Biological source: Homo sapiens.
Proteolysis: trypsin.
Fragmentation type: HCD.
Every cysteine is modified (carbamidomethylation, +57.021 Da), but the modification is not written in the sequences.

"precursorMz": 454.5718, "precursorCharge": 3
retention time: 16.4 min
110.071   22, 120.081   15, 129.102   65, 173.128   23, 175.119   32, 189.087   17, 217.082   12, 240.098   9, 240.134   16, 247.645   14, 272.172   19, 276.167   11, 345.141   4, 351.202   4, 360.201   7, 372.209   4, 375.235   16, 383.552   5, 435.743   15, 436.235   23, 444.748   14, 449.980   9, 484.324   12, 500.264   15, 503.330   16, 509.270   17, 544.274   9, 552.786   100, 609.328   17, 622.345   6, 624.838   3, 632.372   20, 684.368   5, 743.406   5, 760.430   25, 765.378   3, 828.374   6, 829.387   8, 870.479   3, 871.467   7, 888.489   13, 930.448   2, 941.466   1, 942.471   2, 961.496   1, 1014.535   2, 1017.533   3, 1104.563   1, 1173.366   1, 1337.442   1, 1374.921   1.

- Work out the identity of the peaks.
  175.119 is y1; 276.167 is y2; 375.235 is y3; 503.330 is y4; 632.372 is y5; 760.430 is y6; 888.489 is y7; 444.748 is y7^2+; 1017.533 is y8; 509.270 is y8^2+; 1104.563 is y9; 552.786 is y9^2+; 609.328 is y10^2+; 743.406 is y6-NH3; 372.209 is y6-NH3^2+; 870.479 is y7-H2O; 871.467 is y7-NH3; 435.743 is y7-H2O^2+; 436.235 is y7-NH3^2+; 500.264 is y8-H2O^2+; 544.274 is y9-NH3^2+; 240.134 is b3-H2O; 189.087 is internal SE-CO; 217.082 is internal SE; 345.141 is internal SEQ

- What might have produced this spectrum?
  GSLSEQQEKVTR (high)

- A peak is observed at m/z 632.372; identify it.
  The peak at m/z 632.372 belongs to y5, i.e. the last 5 residues (EKVTR), charge 1+.

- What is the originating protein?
  Protein bicaudal D homolog 2 (BICD2, Q8TD16), residues 378 to 389.

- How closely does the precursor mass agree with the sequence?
  Calculation gives m/z 454.5722, hence an error of -0.8 ppm.